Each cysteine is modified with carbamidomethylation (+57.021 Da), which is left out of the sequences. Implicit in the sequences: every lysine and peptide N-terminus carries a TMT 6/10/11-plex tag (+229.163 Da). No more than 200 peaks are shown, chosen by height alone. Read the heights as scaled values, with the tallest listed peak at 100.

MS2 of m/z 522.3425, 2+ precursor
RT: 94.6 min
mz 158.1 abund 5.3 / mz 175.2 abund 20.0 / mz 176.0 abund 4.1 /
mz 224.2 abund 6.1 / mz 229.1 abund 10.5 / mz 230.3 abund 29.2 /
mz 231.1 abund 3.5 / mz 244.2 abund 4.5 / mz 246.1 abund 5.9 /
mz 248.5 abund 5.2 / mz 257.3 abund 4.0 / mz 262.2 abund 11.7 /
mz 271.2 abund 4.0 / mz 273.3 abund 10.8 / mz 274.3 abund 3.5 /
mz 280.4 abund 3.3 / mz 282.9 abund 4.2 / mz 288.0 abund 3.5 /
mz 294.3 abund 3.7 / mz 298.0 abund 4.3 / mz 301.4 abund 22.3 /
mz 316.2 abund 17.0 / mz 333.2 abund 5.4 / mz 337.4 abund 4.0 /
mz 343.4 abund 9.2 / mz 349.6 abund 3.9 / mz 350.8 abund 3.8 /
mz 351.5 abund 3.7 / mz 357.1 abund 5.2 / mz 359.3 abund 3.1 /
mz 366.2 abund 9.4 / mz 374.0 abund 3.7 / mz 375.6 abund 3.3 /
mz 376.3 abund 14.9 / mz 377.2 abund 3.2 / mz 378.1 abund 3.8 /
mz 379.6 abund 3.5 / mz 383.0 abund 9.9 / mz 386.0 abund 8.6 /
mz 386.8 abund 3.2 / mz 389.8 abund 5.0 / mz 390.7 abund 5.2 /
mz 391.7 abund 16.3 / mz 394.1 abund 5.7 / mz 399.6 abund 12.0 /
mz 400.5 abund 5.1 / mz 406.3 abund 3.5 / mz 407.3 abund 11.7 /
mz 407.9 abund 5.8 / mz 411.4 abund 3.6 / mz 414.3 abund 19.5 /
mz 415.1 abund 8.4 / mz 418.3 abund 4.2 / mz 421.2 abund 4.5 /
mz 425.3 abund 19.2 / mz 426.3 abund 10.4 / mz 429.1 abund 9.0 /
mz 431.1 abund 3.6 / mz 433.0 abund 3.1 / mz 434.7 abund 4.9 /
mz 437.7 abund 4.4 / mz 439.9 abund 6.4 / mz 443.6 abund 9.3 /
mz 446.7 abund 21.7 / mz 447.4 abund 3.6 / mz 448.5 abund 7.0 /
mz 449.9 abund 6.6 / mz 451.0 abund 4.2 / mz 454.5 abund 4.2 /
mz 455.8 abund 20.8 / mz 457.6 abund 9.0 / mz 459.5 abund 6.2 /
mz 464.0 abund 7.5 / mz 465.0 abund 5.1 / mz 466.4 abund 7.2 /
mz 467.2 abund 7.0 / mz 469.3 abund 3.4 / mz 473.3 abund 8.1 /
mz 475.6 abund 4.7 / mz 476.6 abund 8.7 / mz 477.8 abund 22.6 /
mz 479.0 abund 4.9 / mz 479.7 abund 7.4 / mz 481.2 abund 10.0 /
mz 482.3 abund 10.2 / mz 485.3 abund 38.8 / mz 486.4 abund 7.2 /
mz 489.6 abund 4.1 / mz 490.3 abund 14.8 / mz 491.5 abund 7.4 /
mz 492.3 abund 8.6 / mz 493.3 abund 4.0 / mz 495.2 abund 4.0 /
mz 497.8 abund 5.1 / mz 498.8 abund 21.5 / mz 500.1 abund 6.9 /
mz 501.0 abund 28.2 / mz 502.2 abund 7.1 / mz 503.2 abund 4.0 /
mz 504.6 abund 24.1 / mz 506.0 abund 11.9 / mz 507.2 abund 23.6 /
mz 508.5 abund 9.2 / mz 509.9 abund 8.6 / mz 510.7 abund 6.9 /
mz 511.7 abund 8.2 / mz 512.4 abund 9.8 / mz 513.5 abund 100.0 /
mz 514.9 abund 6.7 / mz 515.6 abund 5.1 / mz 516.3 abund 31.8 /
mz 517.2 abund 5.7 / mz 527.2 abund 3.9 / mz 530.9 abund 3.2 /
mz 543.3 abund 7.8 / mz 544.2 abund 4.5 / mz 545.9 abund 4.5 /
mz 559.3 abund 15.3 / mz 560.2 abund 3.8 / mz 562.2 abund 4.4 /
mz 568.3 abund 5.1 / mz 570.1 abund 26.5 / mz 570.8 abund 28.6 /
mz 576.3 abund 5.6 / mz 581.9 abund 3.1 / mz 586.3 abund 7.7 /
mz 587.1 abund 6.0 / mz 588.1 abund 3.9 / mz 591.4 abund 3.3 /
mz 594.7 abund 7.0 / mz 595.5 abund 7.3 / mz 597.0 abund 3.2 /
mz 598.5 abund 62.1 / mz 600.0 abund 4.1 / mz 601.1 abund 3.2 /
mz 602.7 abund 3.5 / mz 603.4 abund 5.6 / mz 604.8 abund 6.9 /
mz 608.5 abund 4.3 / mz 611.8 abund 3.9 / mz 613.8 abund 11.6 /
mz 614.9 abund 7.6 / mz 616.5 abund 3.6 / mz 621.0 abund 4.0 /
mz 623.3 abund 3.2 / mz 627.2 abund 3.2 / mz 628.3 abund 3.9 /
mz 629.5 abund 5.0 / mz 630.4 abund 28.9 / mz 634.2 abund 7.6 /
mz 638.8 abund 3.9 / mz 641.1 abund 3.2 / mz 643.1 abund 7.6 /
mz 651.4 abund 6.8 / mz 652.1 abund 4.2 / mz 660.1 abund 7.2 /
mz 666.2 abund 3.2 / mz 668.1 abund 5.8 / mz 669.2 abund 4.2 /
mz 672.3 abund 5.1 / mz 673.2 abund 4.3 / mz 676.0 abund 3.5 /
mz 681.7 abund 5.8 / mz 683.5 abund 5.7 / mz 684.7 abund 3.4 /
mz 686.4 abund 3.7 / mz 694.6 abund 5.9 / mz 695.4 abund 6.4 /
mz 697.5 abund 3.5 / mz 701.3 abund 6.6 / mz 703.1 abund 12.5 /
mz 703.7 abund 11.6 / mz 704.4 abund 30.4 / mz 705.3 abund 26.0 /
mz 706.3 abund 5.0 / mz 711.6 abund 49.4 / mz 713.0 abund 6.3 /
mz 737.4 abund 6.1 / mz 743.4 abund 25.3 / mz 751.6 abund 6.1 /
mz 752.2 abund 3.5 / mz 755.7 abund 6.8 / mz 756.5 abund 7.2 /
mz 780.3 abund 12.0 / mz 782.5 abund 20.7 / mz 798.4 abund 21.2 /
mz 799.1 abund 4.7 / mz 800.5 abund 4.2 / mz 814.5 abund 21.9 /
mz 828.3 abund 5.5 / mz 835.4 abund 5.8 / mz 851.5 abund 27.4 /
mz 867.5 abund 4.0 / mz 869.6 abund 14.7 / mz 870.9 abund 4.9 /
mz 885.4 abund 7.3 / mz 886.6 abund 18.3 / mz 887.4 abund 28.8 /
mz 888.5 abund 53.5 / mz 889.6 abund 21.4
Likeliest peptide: ALAILSAR
Certainty: secure
Other candidates: n/a
PTMs: only the fixed ones; Theoretical neutral mass: 1042.6702 Da; Precursor error: +0.3 ppm; Share of listed intensity explained: 24%; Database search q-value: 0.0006; From protein: Uncharacterized protein (PAPYR_3539, A0ABQ8ULU6); Residues: 225-232
Ion assignments:
  175.2 y1
  246.1 y2
  273.3 a1
  301.4 b1
  333.2 y3
  414.3 b2
  485.3 b3
  486.4 b3 isotope
  513.5 p-18(2+)
  559.3 y5
  560.2 y5 isotope
  598.5 b4
  630.4 y6
  711.6 b5
  743.4 y7
  798.4 b6
  851.5 b7-18
  869.6 b7

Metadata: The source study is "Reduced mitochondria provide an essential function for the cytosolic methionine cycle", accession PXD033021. Organism: Paratrimastix pyriformis. Conditions of this sample: material: cells; tmt channels: differential centrifugation subcellular fractions (LOPIT). For digestion, trypsin was used. Tandem mass spectra were obtained on Orbitrap Fusion by means of CID fragmentation. The fragment scans are low resolution (about ±0.5 m/z).